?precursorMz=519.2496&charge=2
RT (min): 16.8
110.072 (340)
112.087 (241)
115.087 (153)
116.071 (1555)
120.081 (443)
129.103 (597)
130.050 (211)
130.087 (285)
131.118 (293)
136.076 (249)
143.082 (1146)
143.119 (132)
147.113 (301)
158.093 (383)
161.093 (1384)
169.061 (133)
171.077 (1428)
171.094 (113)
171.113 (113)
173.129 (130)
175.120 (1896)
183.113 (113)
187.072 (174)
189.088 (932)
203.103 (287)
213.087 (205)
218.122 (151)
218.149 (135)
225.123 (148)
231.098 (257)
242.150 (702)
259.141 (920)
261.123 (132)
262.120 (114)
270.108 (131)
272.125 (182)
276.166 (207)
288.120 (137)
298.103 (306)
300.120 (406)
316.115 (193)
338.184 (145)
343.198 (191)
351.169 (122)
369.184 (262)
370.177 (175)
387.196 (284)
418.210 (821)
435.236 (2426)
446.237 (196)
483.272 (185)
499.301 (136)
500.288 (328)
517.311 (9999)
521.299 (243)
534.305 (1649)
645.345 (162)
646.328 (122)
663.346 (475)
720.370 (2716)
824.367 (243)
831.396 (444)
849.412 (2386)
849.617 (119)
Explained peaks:
  720.37 y6
  435.24 y3
  849.41 y7
  175.12 y1
  534.31 y4
  171.08 b2-H2O
  161.09 a2
  189.09 b2
  259.14 y4-NH3^2
  418.21 y3-NH3
  663.35 y5
  831.40 y7-H2O
  300.12 b3-H2O
  158.09 y1-NH3
  298.10 internal-EGE-H2O
  203.10 internal-TE-CO
  231.10 internal-TE
  136.08 immonium Y
  112.09 immonium R-NH3
  213.09 internal-TE-H2O
  316.12 internal-EGE
  187.07 internal-EG
  338.18 y2
  288.12 internal-TEG
  169.06 internal-EG-H2O
  261.12 internal-PY
  270.11 internal-TEG-H2O
  646.33 y5-NH3
Candidate peptides:
1. STEGEVPYR (very high, 99%)
Chemical formula: C44H68N12O17 | Monoisotopic mass: 1036.4825 Da | Intensity explained: 51% | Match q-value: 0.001 | Measured neutral mass: 1036.485 Da

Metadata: Digestion of the proteins employed trypsin. The data were collected using HCD fragmentation.